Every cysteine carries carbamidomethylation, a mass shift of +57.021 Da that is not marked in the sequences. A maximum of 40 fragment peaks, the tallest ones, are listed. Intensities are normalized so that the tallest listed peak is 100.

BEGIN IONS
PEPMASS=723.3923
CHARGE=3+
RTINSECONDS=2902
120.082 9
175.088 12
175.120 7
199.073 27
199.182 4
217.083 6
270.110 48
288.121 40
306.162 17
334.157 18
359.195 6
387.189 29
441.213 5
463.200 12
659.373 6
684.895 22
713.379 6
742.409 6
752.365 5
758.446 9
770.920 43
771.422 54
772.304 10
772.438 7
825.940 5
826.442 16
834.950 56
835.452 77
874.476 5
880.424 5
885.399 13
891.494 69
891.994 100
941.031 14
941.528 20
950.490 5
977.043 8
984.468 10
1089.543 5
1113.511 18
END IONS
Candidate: DTAVIQGDTALITRPWSPAR
Confidence: strong, 90%
Mods: none; Matched intensity: 78%; Cleavages seen: 9 of 19; Species: Homo sapiens
Peak identities:
y1+: 175.120
y6+: 713.379
y12++: 684.895
y13++: 742.409
y14++: 770.920
y15++: 834.950
y16++: 891.494
y17++: 941.031
b2+: 217.083
b3+: 288.121
b4+: 387.189
y15-H2O++: 825.940
y15-NH3++: 826.442
b2-H2O+: 199.073
b3-H2O+: 270.110
a4+: 359.195
y14++ isotope: 771.422
y15++ isotope: 835.452
y16++ isotope: 891.994
y17++ isotope: 941.528

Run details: Source species: Homo sapiens. Fragmented by HCD.